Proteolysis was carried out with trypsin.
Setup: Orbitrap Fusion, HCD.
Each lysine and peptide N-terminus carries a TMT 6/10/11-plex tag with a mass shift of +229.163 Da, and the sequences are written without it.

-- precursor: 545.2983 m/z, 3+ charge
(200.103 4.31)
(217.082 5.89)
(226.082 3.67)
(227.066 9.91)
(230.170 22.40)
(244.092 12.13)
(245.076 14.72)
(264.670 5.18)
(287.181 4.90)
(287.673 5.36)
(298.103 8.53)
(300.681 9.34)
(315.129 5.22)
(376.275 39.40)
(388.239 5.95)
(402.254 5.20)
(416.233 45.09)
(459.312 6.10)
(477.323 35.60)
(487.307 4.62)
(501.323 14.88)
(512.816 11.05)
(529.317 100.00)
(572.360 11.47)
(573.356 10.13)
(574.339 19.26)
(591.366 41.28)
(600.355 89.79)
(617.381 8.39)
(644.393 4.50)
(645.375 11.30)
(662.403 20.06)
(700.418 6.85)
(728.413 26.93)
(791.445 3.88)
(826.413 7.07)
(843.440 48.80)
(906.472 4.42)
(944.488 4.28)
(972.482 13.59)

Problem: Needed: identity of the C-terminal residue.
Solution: Lysine, K.

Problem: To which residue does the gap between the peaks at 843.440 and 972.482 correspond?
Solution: The separation is 129.042, consistent with glutamate (E) at residue mass 129.043.

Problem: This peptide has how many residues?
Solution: Peptide length = 11 residues.

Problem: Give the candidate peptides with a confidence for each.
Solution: GELAQDEANTK - 99%

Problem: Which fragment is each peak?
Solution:
200.10	internal-AQ
217.08	internal-DE-CO
227.07	internal-DE-H2O
230.17	intact tag
244.09	internal-QD
245.08	internal-DE
287.18	y3-H2O(2+)
287.67	y3-NH3(2+)
315.13	internal-AQD
376.28	y1
388.24	a2
416.23	b2
459.31	y2-H2O
477.32	y2
501.32	a3
529.32	b3
572.36	a4
573.36	y3-H2O
574.34	y3-NH3
591.37	y3
600.36	b4
644.39	y4-H2O
645.38	y4-NH3
662.40	y4
700.42	a5
728.41	b5
791.45	y5
826.41	b6-NH3
843.44	b6
906.47	y6
944.49	a7
972.48	b7

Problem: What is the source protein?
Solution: ATP synthase subunit gamma, mitochondrial (ATPsyngamma, O01666), residues 118 to 128.

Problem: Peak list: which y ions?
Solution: y1, y2, y3, y4, y5 and y6.

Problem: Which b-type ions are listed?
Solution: b2, b3, b4, b5, b6 and b7.

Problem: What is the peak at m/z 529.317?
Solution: m/z 529.317 is b3: the first 3 residues (GEL), charge 1+.